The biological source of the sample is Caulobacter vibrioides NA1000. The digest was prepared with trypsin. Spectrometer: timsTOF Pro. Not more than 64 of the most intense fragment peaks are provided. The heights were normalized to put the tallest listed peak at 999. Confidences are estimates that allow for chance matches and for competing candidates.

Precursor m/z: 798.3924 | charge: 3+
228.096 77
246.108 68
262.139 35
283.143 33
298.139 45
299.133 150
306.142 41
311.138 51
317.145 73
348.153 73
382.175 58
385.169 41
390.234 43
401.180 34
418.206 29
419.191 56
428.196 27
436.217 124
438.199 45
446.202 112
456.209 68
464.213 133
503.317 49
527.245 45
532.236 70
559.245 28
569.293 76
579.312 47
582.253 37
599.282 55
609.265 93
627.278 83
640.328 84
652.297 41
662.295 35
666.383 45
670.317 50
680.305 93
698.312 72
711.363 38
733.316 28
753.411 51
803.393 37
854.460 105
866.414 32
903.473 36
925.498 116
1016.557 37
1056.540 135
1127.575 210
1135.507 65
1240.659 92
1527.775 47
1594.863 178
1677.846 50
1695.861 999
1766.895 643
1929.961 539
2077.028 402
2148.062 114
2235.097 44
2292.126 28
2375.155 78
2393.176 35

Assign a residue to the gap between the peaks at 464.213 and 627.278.
For a gap of 163.065, the match is tyrosine (Y), with residue mass 163.063.

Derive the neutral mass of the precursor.
First m/z − 1.00728, then × 3: 2392.155 Da.

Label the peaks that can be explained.
- 228.096: b3-H2O
- 246.108: b3
- 262.139: y2
- 283.143: internal-FY-CO
- 298.139: internal-PAE
- 299.133: b4-H2O
- 306.142: internal-SAF
- 311.138: internal-FY
- 317.145: b4
- 382.175: internal-AFY
- 385.169: internal-PAES
- 390.234: y3
- 436.217: a5
- 446.202: b5-H2O
- 456.209: internal-PAESA
- 464.213: b5
- 503.317: y4
- 569.293: internal-PAESAI
- 599.282: a6
- 609.265: b6-H2O
- 627.278: b6
- 666.383: y5
- 670.317: a7
- 680.305: b7-H2O
- 698.312: b7
- 753.411: y6
- 854.460: y7
- 925.498: y8
- 1056.540: y9
- 1127.575: y10
- 1135.507: b12-H2O
- 1240.659: y11
- 1527.775: y14
- 1677.846: y16-H2O
- 1695.861: y16
- 1766.895: y17
- 1929.961: y18
- 2077.028: y19
- 2148.062: y20
- 2235.097: y21
- 2292.126: y22
- 2393.176: parent

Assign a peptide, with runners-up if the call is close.
TGSAFYAPAESAIAMATSYLKDK - high, 99%

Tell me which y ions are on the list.
y2, y3, y4, y5, y6, y7, y8, y9, y10, y11, y14, y16, y17, y18, y19, y20, y21 and y22.

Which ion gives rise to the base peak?
The peak at m/z 1695.861 is y16: the last 16 residues (PAESAIAMATSYLKDK), charge 1+.

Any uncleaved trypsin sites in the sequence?
1 skipped, after K21.